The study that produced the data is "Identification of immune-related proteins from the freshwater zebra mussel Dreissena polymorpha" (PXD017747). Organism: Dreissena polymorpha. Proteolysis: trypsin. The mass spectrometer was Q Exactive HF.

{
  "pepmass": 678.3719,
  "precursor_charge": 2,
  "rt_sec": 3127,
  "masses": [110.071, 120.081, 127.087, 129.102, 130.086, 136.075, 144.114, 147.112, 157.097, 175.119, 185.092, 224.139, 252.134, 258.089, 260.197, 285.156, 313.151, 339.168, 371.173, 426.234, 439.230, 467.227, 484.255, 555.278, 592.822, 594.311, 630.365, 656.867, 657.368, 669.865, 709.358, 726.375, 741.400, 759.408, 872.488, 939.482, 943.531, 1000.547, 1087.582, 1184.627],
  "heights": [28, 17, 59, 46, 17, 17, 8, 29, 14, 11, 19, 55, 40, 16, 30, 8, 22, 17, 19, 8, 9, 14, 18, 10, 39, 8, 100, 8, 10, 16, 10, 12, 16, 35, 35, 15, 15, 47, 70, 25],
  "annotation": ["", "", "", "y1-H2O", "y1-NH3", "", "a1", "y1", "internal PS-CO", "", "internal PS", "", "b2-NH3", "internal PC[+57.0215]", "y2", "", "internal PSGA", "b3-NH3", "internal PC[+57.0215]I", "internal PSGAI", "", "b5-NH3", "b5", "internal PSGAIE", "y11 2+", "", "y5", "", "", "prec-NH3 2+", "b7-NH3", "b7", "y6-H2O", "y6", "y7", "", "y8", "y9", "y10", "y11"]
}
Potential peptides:
- K[+43.0058]PSGAIEPC[+57.0215]ILK - 0.85
Modified residues: carbamylation on K1 and carbamidomethylation on C9
Formula: C59H102N16O18S
Calculated mass: 1354.7279 Da
Precursor mass error: +1.0 ppm
Backbone bonds with an ion: 9 of 11
Protein's organism: Dreissena polymorpha
Measured neutral mass: 1354.729 Da
Order not shown by the fragments: P8-I10